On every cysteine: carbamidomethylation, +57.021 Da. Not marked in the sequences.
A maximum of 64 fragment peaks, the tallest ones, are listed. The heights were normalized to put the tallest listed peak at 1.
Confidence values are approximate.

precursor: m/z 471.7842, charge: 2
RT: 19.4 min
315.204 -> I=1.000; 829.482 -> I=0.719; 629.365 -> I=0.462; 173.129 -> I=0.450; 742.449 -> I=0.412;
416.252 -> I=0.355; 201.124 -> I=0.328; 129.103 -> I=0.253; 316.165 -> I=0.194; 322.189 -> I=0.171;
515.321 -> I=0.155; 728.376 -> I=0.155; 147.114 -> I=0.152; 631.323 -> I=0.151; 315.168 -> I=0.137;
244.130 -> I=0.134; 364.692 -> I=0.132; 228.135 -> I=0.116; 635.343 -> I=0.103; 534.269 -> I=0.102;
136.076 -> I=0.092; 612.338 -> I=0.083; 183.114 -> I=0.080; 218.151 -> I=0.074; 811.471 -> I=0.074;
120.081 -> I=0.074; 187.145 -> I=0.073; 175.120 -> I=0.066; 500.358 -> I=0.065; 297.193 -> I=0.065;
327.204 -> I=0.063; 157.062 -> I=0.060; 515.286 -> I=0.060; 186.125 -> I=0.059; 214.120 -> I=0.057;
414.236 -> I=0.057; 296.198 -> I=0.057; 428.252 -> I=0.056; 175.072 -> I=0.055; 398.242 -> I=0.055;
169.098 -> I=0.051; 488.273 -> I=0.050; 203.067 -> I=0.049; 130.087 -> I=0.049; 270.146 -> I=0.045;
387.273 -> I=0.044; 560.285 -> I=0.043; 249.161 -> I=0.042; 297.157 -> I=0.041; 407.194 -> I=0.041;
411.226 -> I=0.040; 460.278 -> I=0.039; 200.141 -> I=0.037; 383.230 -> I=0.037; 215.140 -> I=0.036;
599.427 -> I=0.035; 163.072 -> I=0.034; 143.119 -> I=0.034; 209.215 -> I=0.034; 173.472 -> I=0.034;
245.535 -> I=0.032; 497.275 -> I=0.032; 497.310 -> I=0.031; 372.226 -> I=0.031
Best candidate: ISLNVTPAK
Confidence: 99%
PTMs: none | Formula: C42H75N11O13 | Share of listed intensity explained: 71% | Cleavages seen: 8 of 8 | Observed mass: 941.554 Da | Order not shown by the fragments: none
Labelled peaks: {"315.204": "y3+", "829.482": "y8+", "629.365": "y6+", "173.129": "a2+", "742.449": "y7+", "416.252": "y4+", "201.124": "b2+", "129.103": "y1-H2O+", "515.321": "y5+", "147.114": "y1+", "315.168": "SLN internal", "228.135": "LN internal", "612.338": "y6-NH3+", "183.114": "b2-H2O+", "218.151": "y2+", "811.471": "y8-H2O+", "297.193": "y3-H2O+", "327.204": "LNV internal", "186.125": "NV-CO internal", "214.120": "NV internal", "414.236": "SLNV internal", "296.198": "b3-H2O+", "428.252": "b4+", "398.242": "y4-H2O+", "169.098": "PA internal", "130.087": "y1-NH3+", "270.146": "TPA internal", "249.161": "y5-H2O++", "297.157": "SLN-H2O internal", "411.226": "b4-NH3+", "200.141": "y2-H2O+", "497.310": "y5-H2O+"}

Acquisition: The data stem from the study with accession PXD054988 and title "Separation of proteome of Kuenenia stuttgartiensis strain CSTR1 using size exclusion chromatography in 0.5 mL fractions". The sample comes from Candidatus Kuenenia stuttgartensis. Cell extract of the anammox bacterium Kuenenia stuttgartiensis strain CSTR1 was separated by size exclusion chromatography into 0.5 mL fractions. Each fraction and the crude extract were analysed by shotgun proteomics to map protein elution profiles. French press lysis, SEC (Superdex 200, 100 mM ammonium bicarbonate), GAPDH internal standard, DTT/IAA, trypsin digestion, C18 desalting, nano-LC-MS/MS on Orbitrap Fusion, 60 min gradient. The sample: run type: fraction series; strain: CSTR1; material: cell extract; extract: size exclusion fraction F4 (0.5 mL); fraction: F4. Cleavage enzyme: trypsin. Mass spectrometer: Orbitrap Fusion. Fragmentation method: HCD.